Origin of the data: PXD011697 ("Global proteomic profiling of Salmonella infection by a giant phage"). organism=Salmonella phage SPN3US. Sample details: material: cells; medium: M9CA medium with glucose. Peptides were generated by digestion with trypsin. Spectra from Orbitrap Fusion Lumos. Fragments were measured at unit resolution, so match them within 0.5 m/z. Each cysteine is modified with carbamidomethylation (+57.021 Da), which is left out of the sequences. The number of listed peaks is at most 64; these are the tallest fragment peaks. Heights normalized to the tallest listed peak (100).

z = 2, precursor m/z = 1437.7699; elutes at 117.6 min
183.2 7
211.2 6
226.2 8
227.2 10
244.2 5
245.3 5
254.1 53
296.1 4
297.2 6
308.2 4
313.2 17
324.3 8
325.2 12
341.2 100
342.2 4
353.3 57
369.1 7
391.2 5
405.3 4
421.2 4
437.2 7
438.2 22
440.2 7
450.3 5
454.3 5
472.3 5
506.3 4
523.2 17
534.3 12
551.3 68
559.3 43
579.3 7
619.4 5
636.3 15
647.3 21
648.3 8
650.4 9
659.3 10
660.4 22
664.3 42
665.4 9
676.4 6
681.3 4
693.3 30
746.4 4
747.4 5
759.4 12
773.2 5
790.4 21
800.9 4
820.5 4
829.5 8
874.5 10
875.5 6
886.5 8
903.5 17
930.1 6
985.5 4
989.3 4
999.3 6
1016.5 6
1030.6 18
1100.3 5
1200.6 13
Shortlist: {"[+26.0157]-LNVPENPIIPFIEGDGIGVDVTPAMLK": "fairly confident, 90%"}
Theoretical neutral mass: 2873.5249 Da
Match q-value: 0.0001
Peaks accounted for:
- a_2, 226.2
- b_2, 254.1
- a_3, 325.2
- b_3, 353.3
- y_3, 391.2
- b_4, 450.3
- a_5, 551.3
- y_5, 559.3
- b_5, 579.3
- y_6, 660.4
- b_6-NH3, 676.4
- b_6, 693.3
- y_7, 759.4
- b_7-NH3, 773.2
- b_7, 790.4
- y_8, 874.5
- b_8-NH3, 886.5
- b_8, 903.5
- y_18 2+, 930.1
- b_9, 1016.5
- y_10, 1030.6
- y_12, 1200.6